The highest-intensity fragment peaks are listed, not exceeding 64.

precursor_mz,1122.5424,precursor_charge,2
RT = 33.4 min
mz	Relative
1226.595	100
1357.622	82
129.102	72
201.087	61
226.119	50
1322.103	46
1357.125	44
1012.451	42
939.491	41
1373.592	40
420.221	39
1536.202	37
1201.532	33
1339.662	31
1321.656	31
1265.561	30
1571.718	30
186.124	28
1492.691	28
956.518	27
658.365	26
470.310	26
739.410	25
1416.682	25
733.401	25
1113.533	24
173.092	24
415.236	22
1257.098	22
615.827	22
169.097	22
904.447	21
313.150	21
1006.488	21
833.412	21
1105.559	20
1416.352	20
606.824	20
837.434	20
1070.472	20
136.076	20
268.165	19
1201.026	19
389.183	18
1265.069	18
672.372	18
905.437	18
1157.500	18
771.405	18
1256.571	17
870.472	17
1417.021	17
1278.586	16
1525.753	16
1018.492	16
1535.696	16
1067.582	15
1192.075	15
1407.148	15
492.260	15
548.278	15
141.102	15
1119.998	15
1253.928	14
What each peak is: y10 = 1226.595 | y11 +L = 1339.662 | y12 +W = 1525.753 | b10 = 1018.492 | y11-H2O = 1321.656 | prec-H2O^2+ = 1113.533
Best candidate: GGALGMTMWLPSDDKMHQLR (low)
Observed mass: 2243.070 Da

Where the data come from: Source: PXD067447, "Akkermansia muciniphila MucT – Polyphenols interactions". Sampled organism(s): Akkermansia muciniphila ATCC BAA-835. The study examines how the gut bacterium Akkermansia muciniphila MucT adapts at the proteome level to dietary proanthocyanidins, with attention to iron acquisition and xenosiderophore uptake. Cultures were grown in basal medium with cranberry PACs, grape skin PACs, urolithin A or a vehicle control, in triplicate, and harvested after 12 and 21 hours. Conditions of this sample: strain: MucT (ATCC BAA-835); material: cells; medium: basal medium; treatment: vehicle control; time: 21 h. Proteins were proteolysed with trypsin. Mass spectrometer: Orbitrap Exploris 480. Fragmentation method: HCD.